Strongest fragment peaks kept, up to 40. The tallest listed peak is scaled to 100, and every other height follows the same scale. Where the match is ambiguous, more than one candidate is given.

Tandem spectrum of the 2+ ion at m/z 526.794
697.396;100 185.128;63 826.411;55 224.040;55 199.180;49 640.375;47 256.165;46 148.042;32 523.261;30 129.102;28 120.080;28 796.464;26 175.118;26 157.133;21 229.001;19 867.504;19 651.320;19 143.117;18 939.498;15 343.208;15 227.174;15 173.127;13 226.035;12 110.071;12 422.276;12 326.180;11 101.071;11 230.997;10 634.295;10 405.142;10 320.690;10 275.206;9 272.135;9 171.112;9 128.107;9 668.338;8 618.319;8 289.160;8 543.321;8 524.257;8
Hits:
#1 ILSAMDFKK - near certain
PTMs: none; Chemical formula: C48H81N11O13S; Theoretical neutral mass: 1051.5736 Da; Share of listed intensity explained: 27%; Neutral mass: 1051.573 Da; Residues the ladder does not order: S3-A4, M5-D6
Assigned peaks: 120.080: imm F, 129.102: y1-H2O, 199.180: a2, 227.174: b2, 275.206: y2, 405.142: int(SAMD), 422.276: y3, 651.320: y5-NH3, 668.338: y5, 826.411: y7, 939.498: y8
Likely also present: LAAVGPSLPAR [z=2] - 175.118: y1, 185.128: b2, 256.165: b3, 343.208: y3, 543.321: y5, 640.375: y6, 697.396: y7, 796.464: y8, 867.504: y9

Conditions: Digested with trypsin. Mass spectrometer used: Q Exactive HF.